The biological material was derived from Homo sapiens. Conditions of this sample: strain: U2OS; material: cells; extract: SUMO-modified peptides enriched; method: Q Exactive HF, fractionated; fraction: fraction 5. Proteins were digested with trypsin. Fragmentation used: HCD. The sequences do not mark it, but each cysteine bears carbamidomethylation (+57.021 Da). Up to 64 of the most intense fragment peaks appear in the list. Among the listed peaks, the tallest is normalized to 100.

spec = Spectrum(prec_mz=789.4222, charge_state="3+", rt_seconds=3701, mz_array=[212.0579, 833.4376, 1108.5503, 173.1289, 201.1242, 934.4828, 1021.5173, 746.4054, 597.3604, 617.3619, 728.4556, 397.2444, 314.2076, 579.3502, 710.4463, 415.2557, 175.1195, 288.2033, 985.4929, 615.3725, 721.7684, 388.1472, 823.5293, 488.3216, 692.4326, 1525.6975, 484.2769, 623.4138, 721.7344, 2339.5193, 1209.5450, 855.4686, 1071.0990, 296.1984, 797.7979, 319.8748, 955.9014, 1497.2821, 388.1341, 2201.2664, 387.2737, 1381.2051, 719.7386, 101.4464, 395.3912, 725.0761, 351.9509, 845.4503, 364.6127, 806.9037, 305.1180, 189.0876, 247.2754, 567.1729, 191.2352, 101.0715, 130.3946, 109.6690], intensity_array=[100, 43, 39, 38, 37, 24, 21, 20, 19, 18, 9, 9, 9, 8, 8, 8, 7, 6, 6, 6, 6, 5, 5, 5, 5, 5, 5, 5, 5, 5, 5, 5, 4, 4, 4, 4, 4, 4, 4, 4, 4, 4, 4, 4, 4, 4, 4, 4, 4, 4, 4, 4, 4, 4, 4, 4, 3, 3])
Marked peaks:
m/z 175.1195: y1
m/z 288.2033: y2
m/z 387.2737: y3
m/z 488.3216: y4
m/z 617.3619: y5
m/z 746.4054: y6
m/z 833.4376: y7
m/z 934.4828: y8
m/z 1021.5173: y9
m/z 1108.5503: y10
m/z 201.1242: b2
m/z 314.2076: b3
m/z 415.2557: b4
m/z 615.3725: b6
m/z 728.4556: b7
m/z 296.1984: b3-H2O
m/z 397.2444: b4-H2O
m/z 484.2769: b5-H2O
m/z 597.3604: b6-H2O
m/z 710.4463: b7-H2O
m/z 823.5293: b8-H2O
m/z 173.1289: a2
m/z 189.0876: int(TS)
m/z 101.0715: immonium Q
Best candidate: SILTSLLLNSSQSSTSEETVLR at M+1 (confidence 0.35) or SILTSLLLN(deam)SSQSSTSEETVLR (confidence 0.35) or SILTSLLLNSSQ(deam)SSTSEETVLR (confidence 0.15)
Organism: Homo sapiens